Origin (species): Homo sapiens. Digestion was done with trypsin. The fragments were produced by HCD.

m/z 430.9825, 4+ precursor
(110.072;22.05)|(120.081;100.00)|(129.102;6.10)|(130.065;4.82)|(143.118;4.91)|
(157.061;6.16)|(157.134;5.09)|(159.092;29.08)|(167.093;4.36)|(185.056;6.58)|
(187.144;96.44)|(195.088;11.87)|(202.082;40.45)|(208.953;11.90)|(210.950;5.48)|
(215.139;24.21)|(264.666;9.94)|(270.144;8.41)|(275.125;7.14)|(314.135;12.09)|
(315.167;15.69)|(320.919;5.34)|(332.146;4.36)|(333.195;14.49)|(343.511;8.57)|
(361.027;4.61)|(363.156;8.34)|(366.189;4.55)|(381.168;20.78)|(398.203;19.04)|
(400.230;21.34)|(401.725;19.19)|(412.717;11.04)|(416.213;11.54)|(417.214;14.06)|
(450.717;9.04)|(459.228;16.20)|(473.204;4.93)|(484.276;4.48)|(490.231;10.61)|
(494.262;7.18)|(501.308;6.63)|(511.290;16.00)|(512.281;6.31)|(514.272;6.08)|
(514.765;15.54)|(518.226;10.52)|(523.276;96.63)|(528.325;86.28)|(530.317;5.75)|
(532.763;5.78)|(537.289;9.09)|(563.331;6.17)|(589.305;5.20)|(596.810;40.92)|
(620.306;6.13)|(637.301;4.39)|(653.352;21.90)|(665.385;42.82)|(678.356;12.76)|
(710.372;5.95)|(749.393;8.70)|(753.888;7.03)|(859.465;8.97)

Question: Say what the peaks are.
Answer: 110.072 -> Imm-H; 120.081 -> Imm-F; 129.102 -> y(1)-H2O+; 159.092 -> Imm-W; 167.093 -> internal GH-CO; 187.144 -> a(2)+; 195.088 -> internal GH; 202.082 -> internal SN; 215.139 -> b(2)+; 264.666 -> y(4)++; 275.125 -> internal HH; 315.167 -> internal LSN; 332.146 -> internal GHH; 333.195 -> y(5)++; 381.168 -> internal WGH; 401.725 -> y(6)++; 416.213 -> b(4)+; 511.290 -> b(5)-H2O+; 514.765 -> y(8)-NH3++; 518.226 -> internal WGHH; 523.276 -> y(8)++; 528.325 -> y(4)+; 596.810 -> y(9)++; 653.352 -> y(10)++; 665.385 -> y(5)+; 710.372 -> y(11)++; 753.888 -> y(12)++; 859.465 -> y(7)+

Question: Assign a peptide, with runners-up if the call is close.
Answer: TLSNLFWGHHPQRK
Assignment confidence: confident
Not ruled out: none